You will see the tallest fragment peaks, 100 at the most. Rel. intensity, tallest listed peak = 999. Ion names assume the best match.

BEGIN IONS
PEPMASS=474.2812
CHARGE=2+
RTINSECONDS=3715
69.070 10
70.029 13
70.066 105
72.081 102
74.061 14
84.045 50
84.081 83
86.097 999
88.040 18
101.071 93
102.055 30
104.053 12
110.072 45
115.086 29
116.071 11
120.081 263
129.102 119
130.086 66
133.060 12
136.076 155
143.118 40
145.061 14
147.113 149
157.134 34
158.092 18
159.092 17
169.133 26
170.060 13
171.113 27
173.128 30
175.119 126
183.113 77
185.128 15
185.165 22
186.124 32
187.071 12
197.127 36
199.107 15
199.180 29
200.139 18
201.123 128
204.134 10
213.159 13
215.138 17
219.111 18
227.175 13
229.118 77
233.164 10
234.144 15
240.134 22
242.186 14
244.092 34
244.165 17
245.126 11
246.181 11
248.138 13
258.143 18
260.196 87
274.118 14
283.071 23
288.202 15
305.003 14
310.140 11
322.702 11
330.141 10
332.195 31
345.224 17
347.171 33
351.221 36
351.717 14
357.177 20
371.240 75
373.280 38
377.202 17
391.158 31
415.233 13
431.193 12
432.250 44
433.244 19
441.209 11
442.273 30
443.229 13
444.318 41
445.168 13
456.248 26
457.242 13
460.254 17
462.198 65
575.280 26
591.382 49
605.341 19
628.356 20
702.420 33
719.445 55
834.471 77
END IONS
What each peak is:
| m/z | ion |
|---|---|
| 84.045 | immonium Q-17 |
| 84.081 | immonium K-17 |
| 86.097 | immonium L/I |
| 88.040 | immonium D |
| 101.071 | immonium Q |
| 120.081 | immonium F |
| 129.102 | y1-18 |
| 130.086 | y1-17 |
| 147.113 | y1 |
| 157.134 | int(AI-28) |
| 185.128 | int(AI) |
| 199.180 | int(II-28) |
| 201.123 | a2 |
| 219.111 | int(FA) |
| 227.175 | int(II) |
| 229.118 | b2 |
| 242.186 | y2-18 |
| 244.092 | int(DQ) |
| 260.196 | y2 |
| 332.195 | int(FAI) |
| 347.171 | int(QFA) |
| 357.177 | b3 |
| 373.280 | y3 |
| 391.158 | int(DQF) |
| 444.318 | y4 |
| 460.254 | int(QFAI) |
| 462.198 | int(DQFA) |
| 575.280 | b5 |
| 591.382 | y5 |
| 702.420 | y6-17 |
| 719.445 | y6 |
| 834.471 | y7 |
Possible identities:
1. LDQFAIIK, 0.99
Elemental formula: C45H74N10O12; Mass error: -1.0 ppm; Cleavages seen: 7 of 7; Precursor neutral mass: 946.548 Da

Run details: Enzymatic digestion was performed using trypsin. Instrument: Q Exactive HF-X, HCD.